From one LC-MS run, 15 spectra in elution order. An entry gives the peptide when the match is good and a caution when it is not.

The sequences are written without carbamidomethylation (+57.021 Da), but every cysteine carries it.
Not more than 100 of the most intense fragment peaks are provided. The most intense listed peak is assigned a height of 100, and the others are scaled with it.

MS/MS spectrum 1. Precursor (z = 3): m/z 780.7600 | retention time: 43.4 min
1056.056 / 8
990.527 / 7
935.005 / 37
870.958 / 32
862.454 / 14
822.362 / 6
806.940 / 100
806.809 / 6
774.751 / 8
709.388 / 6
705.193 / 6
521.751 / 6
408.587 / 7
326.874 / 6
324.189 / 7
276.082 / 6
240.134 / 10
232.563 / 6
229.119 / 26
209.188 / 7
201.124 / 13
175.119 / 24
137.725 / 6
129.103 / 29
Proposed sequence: EVLEKQPVLSQTEARDLVER via the M+1 peak (90%)
Monoisotopic mass: 2338.2492 Da | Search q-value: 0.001 | Precursor neutral mass: 2339.258 Da (M+1 peak) | Order not fixed by the main ion series: E1-V2, L3-E4, P7-E19
Labelled peaks:
  175.119 y1
  806.940 y14^2
  870.958 y15^2
  935.005 y16^2
  1056.056 y18^2
  229.119 b2
  862.454 y15-17^2
  990.527 y17-18^2
  324.189 b3-18
  709.388 b6-18
  201.124 a2
  774.751 p-17^3

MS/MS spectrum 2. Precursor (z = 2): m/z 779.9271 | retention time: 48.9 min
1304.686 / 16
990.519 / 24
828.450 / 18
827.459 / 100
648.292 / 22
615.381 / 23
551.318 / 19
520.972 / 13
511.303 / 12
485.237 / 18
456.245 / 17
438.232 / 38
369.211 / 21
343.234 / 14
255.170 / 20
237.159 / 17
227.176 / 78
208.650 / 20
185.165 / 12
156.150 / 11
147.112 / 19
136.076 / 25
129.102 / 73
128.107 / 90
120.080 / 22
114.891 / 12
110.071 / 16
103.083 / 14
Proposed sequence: (ac)-LVNSLYPDGSKPVK (90%)
Monoisotopic mass: 1557.8403 Da | Precursor mass error: -0.4 ppm | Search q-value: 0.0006 | Precursor neutral mass: 1557.840 Da | Order not fixed by the main ion series: L1-V2, P7-D8, G9-K11, P12-V13
Labelled peaks:
  147.112 y1
  343.234 y3
  615.381 y6
  827.459 y8
  990.519 y9
  1304.686 y12
  255.170 b2
  369.211 b3
  456.245 b4
  129.102 y1-18
  237.159 b2-18
  438.232 b4-18
  551.318 b5-18
  128.107 a1
  227.176 a2
  485.237 int. PDGSK
  136.076 immonium Y

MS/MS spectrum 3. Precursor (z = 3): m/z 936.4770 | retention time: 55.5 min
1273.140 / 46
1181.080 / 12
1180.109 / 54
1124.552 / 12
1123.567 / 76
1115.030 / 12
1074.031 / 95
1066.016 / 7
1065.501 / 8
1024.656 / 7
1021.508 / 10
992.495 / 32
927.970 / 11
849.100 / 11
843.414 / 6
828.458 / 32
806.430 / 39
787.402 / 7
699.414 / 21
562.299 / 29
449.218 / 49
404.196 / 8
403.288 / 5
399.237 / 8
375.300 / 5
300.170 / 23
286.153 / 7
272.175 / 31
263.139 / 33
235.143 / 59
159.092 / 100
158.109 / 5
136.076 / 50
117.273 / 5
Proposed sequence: YVWLVYEQDR(me)PLKCDEPILSNR (20%); alternatively YVWLVYEQDRPLKCD(me)EPILSNR (10%); alternatively YVWLVYEQDRPLK(me)CDEPILSNR (10%)
The doubt is over which residue is modified.
Precursor neutral mass: 2806.409 Da
Labelled peaks for the first candidate:
  699.414 y6
  828.458 y7
  806.430 y13^2
  927.970 y15^2
  992.495 y16^2
  1074.031 y17^2
  1123.567 y18^2
  1180.109 y19^2
  1273.140 y20^2
  849.100 y20^3
  263.139 b2
  449.218 b3
  562.299 b4
  1065.501 y17-17^2
  235.143 a2
  272.175 int. WL-28
  286.153 int. VW
  300.170 int. WL
  399.237 int. VWL
  136.076 immonium Y
  159.092 immonium W

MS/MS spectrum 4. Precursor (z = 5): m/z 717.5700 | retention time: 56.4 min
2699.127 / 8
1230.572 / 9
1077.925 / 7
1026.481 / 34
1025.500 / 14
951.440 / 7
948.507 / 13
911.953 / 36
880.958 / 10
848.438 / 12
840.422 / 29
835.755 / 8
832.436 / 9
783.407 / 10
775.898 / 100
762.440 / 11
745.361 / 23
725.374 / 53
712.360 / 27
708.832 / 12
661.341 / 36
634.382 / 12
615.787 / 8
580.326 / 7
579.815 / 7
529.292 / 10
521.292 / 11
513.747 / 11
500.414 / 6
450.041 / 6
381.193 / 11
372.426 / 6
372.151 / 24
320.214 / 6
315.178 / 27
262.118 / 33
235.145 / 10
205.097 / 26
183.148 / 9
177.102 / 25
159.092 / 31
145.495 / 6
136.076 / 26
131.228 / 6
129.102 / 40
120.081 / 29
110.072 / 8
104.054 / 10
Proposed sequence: ESGLKYVAVMPPHIGDQPLTGAYTVTLDGRGPSR via the M+1 peak (85%)
Monoisotopic mass: 3581.8301 Da | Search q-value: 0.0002 | Precursor neutral mass: 3582.814 Da (M+1 peak) | Order not fixed by the main ion series: E1-A8, V9-M10, P11-Q17, G21-A22, V25-D28, G29-R34
Labelled peaks:
  315.178 y6^2
  529.292 y10^2
  579.815 y11^2
  661.341 y12^2
  725.374 y14^2
  775.898 y15^2
  832.436 y16^2
  880.958 y17^2
  835.755 y24^3
  848.438 b8
  911.953 b17^2
  840.422 y8-17
  104.054 immonium M
  110.072 immonium H
  136.076 immonium Y

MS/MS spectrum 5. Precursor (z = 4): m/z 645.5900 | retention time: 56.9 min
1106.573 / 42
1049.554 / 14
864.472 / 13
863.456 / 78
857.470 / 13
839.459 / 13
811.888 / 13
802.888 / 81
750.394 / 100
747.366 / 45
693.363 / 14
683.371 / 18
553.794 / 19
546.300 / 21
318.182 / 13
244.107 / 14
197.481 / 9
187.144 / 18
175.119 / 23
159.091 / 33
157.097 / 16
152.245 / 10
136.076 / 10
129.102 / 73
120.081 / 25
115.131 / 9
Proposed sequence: EKLTAASVGVQGSGWGWLGFNKER via the M+2 peak (80%); alternatively EKLTAASVGVQ(deam)GSGWGWLGFNKER via the M+1 peak (10%)
A deamidated peptide is hard to tell from a heavier isotope of the unmodified one.
Precursor neutral mass: 2578.331 Da (M+2 peak)
Labelled peaks for the first candidate:
  175.119 y1
  546.300 y4
  693.363 y5
  750.394 y6
  1049.554 y8
  1106.573 y9
  553.794 y9^2
  747.366 y13^2
  857.470 b9
  802.888 y14-17^2
  683.371 b7-18
  839.459 b9-18
  129.102 int. VG-28
  157.097 int. VG
  244.107 int. GW
  318.182 int. LGF
  120.081 immonium F
  159.091 immonium W

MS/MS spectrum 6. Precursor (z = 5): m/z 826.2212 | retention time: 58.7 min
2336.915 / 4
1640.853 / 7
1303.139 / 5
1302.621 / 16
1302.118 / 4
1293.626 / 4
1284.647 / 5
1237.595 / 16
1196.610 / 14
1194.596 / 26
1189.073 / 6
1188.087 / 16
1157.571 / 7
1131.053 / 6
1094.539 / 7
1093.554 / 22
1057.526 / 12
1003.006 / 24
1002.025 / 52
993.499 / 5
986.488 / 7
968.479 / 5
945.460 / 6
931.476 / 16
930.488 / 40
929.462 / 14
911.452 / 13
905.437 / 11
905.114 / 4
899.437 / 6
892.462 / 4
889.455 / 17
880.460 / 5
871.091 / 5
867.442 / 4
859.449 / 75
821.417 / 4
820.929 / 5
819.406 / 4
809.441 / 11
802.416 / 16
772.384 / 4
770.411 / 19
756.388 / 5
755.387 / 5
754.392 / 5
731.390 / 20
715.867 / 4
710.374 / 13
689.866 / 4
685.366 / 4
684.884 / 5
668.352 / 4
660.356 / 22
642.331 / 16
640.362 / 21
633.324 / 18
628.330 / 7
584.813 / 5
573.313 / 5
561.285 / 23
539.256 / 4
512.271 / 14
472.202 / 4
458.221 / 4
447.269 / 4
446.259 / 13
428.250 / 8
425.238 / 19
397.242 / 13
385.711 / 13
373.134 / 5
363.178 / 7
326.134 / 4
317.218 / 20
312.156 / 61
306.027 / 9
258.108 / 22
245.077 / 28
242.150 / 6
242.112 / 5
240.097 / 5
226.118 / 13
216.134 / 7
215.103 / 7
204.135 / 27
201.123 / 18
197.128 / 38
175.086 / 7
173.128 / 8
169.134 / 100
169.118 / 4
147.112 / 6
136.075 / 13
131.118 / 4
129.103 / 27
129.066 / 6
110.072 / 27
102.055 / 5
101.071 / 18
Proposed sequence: PVDLSKW(ox)SGPLSLQEVDEQPQHPLHVTYAGAAVDELGK (75%)
Precursor neutral mass: 4126.070 Da
Labelled peaks:
  147.112 y1
  204.135 y2
  317.218 y3
  446.259 y4
  561.285 y5
  660.356 y6
  731.390 y7
  802.416 y8
  859.449 y9
  930.488 y10
  1093.554 y11
  1194.596 y12
  715.867 y14^2
  1640.853 y16
  820.929 y16^2
  889.455 y17^2
  1002.025 y19^2
  668.352 y19^3
  1188.087 y22^2
  1237.595 y23^2
  1302.118 y24^2
  197.128 b2
  312.156 b3
  425.238 b4
  512.271 b5
  640.362 b6
  929.462 b8
  986.488 b9
  1196.610 b11
  642.331 b12^2
  945.460 b25^3
  129.103 y1-18
  428.250 y4-18
  880.460 y17-18^2
  993.499 y19-17^2
  1057.526 y20-17^2
  1293.626 y24-17^2
  911.452 b8-18
  968.479 b9-18
  633.324 b12-18^2
  689.866 b13-18^2
  754.392 b14-17^2
  169.134 a2
  397.242 a4
  129.066 int. AG
  173.128 int. LS-28
  201.123 int. LS
  215.103 int. VD
  216.134 int. SK
  226.118 int. QP
  240.097 int. QE-18
  242.112 int. SGP
  242.150 int. LQ
  245.077 int. DE
  258.108 int. QE
  363.178 int. PQH
  373.134 int. DEQ
  447.269 int. PLHV
  458.221 int. SLQE
  472.202 int. QEVD
  573.313 int. PQHPL
  710.374 int. PQHPLH
  101.071 immonium Q
  102.055 immonium E
  110.072 immonium H
  136.075 immonium Y

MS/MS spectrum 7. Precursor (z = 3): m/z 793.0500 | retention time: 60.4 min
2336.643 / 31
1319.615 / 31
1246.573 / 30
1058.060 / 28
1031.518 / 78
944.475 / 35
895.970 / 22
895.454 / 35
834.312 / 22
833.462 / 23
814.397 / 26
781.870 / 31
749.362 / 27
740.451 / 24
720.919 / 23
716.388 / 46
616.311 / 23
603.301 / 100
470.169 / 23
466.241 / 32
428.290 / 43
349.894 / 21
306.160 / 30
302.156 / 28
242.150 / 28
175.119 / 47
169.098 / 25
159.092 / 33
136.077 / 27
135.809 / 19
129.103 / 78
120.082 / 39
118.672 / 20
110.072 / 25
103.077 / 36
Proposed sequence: EDGWVKVESTDVSDLLHQYR via the M+1 peak (90%)
Monoisotopic mass: 2375.1394 Da | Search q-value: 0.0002 | Precursor neutral mass: 2376.128 Da (M+1 peak) | Order not fixed by the main ion series: E1-V5, K6-V7, E8-D11, S13-L15, Q18-Y19
Labelled peaks:
  175.119 y1
  466.241 y3
  603.301 y4
  302.156 y4^2
  716.388 y5
  1031.518 y8
  781.870 y13^2
  895.454 y15^2
  814.397 b7
  1246.573 b11
  470.169 b4-18
  110.072 immonium H
  136.077 immonium Y
  159.092 immonium W

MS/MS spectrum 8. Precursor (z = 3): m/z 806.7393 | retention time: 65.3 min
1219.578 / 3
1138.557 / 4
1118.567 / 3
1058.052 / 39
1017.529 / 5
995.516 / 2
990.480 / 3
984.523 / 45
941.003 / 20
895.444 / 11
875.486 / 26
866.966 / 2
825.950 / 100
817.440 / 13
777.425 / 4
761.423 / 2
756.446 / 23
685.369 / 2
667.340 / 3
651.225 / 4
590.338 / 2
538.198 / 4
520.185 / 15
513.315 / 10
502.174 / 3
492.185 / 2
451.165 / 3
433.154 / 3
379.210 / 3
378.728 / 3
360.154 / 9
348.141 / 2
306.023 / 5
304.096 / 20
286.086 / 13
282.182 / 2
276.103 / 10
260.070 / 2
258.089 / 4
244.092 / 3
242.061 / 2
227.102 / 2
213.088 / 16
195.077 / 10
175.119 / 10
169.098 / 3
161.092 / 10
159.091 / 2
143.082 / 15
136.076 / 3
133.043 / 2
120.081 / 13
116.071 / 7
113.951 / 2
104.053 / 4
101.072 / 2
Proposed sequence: (ac)-TCFSMVPALQQELDSRPQLR (90%)
Monoisotopic mass: 2417.1832 Da | Precursor mass error: +5.3 ppm | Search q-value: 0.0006 | Precursor neutral mass: 2417.196 Da | Order not fixed by the main ion series: T1-C2, A8-L9, Q10-D14, S15-R16, P17-L19
Labelled peaks:
  175.119 y1
  513.315 y4
  756.446 y6
  378.728 y6^2
  685.369 y11^2
  777.425 y13^2
  825.950 y14^2
  875.486 y15^2
  941.003 y16^2
  984.523 y17^2
  1058.052 y18^2
  304.096 b2
  451.165 b3
  538.198 b4
  817.440 y14-17^2
  866.966 y15-17^2
  286.086 b2-18
  433.154 b3-18
  520.185 b4-18
  651.225 b5-18
  116.071 a1
  276.103 a2
  169.098 int. PA
  282.182 int. PAL
  667.340 int. PALQQE
  101.072 immonium Q
  104.053 immonium M
  120.081 immonium F
  133.043 immonium C(cam)

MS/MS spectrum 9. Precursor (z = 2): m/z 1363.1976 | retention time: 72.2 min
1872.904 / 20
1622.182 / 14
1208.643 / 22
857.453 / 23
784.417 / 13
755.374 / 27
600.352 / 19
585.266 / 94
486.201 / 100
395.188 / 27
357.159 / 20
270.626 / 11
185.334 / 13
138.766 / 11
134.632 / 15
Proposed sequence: (+26)-LGCEVLGVSVDSQFTHLAWINTPR (40%)
Precursor neutral mass: 2724.381 Da
Labelled peaks:
  600.352 y5
  857.453 y7
  1208.643 y10
  357.159 b3
  486.201 b4
  585.266 b5
  755.374 b7

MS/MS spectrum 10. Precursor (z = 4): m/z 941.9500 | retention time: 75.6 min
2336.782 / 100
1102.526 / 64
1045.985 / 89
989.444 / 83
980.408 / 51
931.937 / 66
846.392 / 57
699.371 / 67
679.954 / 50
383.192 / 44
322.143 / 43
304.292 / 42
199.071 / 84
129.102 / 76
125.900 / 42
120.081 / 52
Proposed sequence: KQVEVDAQQCMLEILDTAGTEQFTAMRDLYMK via the M+2 peak (40%); alternatively KQVEVDAQQ(deam)CMLEILDTAGTEQFTAMRDLYMK via the M+1 peak (10%); alternatively KQVEVDAQ(deam)QCMLEILDTAGTEQFTAMRDLYMK via the M+1 peak (10%)
A deamidated peptide is hard to tell from a heavier isotope of the unmodified one.
Precursor neutral mass: 3763.771 Da (M+2 peak)
Labelled peaks for the first candidate:
  931.937 y16^2
  989.444 y17^2
  1045.985 y18^2
  1102.526 y19^2
  129.102 y1-18
  120.081 immonium F

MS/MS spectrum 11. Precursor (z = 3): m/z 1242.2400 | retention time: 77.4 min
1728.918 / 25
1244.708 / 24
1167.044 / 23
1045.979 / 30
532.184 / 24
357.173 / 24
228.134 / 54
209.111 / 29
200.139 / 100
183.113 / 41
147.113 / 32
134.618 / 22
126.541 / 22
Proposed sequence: QVEVDCQQCMLEILDTAGTEQFTAMRDLYMK via the M+1 peak (55%)
Precursor neutral mass: 3723.698 Da (M+1 peak)
Labelled peaks:
  147.113 y1
  1045.979 y18^2
  1167.044 y20^2
  228.134 b2
  357.173 b3
  200.139 a2

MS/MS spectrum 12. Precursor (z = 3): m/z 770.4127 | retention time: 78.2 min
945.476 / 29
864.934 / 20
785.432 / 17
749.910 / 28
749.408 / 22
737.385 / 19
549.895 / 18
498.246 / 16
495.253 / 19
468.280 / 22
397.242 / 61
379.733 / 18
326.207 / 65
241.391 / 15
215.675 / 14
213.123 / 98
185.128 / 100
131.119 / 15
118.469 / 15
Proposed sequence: (ac)-GLIAAICAGPTALLAHEIGFGSK (40%)
Precursor neutral mass: 2308.216 Da
Labelled peaks:
  495.253 y5
  737.385 y7
  945.476 y9
  749.408 y15^2
  864.934 y17^2
  213.123 b2
  326.207 b3
  397.242 b4
  468.280 b5
  185.128 a2
  749.910 y15^2 isotope

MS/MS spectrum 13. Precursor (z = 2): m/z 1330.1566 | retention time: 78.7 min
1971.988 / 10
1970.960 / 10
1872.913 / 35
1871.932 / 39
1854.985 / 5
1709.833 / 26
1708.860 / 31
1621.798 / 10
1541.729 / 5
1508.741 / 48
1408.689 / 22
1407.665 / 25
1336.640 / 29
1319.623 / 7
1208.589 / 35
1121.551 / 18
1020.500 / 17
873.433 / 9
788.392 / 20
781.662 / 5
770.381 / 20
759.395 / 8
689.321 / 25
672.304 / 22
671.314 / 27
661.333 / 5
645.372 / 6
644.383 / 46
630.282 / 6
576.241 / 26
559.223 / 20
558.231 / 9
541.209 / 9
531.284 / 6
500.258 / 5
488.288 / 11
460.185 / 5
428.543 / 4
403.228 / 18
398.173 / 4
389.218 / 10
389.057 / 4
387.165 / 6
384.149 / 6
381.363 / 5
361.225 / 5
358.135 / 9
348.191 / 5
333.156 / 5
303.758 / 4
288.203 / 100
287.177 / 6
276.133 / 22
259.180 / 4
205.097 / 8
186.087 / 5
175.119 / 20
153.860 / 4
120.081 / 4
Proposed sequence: N(deam)GQGFALVYSITAQSTFNDLQDLR (98%)
Monoisotopic mass: 2658.2926 Da | Precursor mass error: +2.3 ppm | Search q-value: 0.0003 | Precursor neutral mass: 2658.299 Da | Order not fixed by the main ion series: N1-G4, F5-A6
Labelled peaks:
  175.119 y1
  288.203 y2
  403.228 y3
  531.284 y4
  644.383 y5
  759.395 y6
  873.433 y7
  1020.500 y8
  1121.551 y9
  1208.589 y10
  1336.640 y11
  1407.665 y12
  1508.741 y13
  1621.798 y14
  1708.860 y15
  1871.932 y16
  1970.960 y17
  358.135 b4
  576.241 b6
  689.321 b7
  788.392 b8
  1319.623 y11-17
  558.231 b6-18
  559.223 b6-17
  671.314 b7-18
  672.304 b7-17
  770.381 b8-18
  186.087 int. GQ
  205.097 int. GF
  276.133 int. GFA
  333.156 int. QGF
  389.218 int. GFAL
  120.081 immonium F

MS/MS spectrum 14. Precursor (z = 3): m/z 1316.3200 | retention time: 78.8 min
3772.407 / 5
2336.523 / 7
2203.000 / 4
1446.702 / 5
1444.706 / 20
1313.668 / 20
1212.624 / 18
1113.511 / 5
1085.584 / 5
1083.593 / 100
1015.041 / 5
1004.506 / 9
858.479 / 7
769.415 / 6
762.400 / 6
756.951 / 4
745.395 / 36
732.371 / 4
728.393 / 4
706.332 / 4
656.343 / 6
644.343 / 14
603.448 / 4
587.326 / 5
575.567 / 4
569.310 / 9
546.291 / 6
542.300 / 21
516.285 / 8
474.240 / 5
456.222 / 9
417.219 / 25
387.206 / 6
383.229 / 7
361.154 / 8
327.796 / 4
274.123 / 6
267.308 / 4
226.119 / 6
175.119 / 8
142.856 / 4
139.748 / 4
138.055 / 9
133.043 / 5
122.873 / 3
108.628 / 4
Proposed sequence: SLCLLYSLYGISQNAGDFLQGSIMTEPQITQVNQR via the M+2 peak (40%); alternatively SLCLLYSLYGISQN(deam)AGDFLQGSIMTEPQITQVNQR via the M+1 peak (30%); alternatively SLCLLYSLYGISQNAGDFLQ(deam)GSIMTEPQITQVNQR via the M+1 peak (10%); alternatively SLCLLYSLYGISQ(deam)NAGDFLQGSIMTEPQITQVNQR via the M+1 peak (10%)
A deamidated peptide is hard to tell from a heavier isotope of the unmodified one.
Precursor neutral mass: 3945.938 Da (M+2 peak)
Labelled peaks for the first candidate:
  175.119 y1
  417.219 y3
  516.285 y4
  644.343 y5
  745.395 y6
  858.479 y7
  1083.593 y9
  542.300 y9^2
  1212.624 y10
  1313.668 y11
  1444.706 y12
  361.154 b3
  474.240 b4
  587.326 b5
  456.222 b4-18
  569.310 b5-18
  732.371 b6-18
  226.119 int. PQ
  274.123 int. LC
  387.206 int. LCL
  133.043 immonium C(cam)

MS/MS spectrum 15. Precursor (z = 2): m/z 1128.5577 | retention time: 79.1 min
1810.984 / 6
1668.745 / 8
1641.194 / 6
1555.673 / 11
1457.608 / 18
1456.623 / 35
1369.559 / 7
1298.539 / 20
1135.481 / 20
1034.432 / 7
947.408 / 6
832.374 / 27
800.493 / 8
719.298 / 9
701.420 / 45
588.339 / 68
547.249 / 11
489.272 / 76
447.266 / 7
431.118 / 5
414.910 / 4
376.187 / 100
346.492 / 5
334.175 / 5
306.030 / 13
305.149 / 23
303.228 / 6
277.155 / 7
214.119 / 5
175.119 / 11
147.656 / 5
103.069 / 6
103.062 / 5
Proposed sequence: (ac)-VYAIVLVSAYTSDLGDENER (90%)
Monoisotopic mass: 2255.0958 Da | Precursor mass error: +2.3 ppm | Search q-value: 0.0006 | Precursor neutral mass: 2255.101 Da | Order not fixed by the main ion series: V1-Y2, S8-A9, G15-D16, E17-E19
Labelled peaks:
  175.119 y1
  547.249 y4
  719.298 y6
  832.374 y7
  947.408 y8
  1034.432 y9
  1135.481 y10
  1298.539 y11
  1456.623 y13
  1555.673 y14
  1668.745 y15
  305.149 b2
  376.187 b3
  489.272 b4
  588.339 b5
  701.420 b6
  800.493 b7
  277.155 a2

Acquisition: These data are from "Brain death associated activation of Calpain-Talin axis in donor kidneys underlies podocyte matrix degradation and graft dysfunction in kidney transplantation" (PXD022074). The biological material was derived from Homo sapiens. Experimental condition: run type: fraction series; material: kidney cortex biopsy, pooled; fraction: gel slice 20. Digestion enzyme: trypsin. Spectra from Q Exactive HF.